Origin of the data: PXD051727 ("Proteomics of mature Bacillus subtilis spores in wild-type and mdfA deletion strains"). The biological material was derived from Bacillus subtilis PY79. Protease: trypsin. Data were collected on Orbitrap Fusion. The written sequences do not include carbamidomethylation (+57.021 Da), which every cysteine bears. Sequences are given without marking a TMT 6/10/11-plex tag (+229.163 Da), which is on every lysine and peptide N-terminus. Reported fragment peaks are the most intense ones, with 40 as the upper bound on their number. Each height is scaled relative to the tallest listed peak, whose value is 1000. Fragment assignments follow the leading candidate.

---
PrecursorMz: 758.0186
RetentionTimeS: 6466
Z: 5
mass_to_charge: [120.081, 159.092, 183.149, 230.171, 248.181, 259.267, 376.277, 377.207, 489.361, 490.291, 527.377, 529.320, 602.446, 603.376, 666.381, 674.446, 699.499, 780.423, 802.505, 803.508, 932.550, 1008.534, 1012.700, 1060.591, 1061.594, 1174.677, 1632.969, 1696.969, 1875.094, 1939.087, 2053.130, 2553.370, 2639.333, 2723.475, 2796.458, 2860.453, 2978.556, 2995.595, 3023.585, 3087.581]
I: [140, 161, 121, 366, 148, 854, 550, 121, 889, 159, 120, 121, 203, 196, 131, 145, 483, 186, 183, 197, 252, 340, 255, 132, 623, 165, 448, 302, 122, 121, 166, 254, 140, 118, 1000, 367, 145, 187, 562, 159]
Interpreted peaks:
2796.458 b22-CH4SO
489.361 y2
3023.585 b24-CH4SO
376.277 y1
699.499 y4
1632.969 b13-CH4SO
2860.453 b22
230.171 tag ion
1696.969 b13
602.446 y3
603.376 b3
2053.130 b16
1174.677 y8-NH3
159.092 immonium W
490.291 b2
3087.581 b24
1875.094 b15-CH4SO
1939.087 b15
377.207 b1
Call: M(+15.99)IIVSGQLLRPQDIENWQIDQDLNPLLK + a sodium ion in place of a proton (+21.982 Da) (site open) - 0.40
Measured neutral mass: 3785.057 Da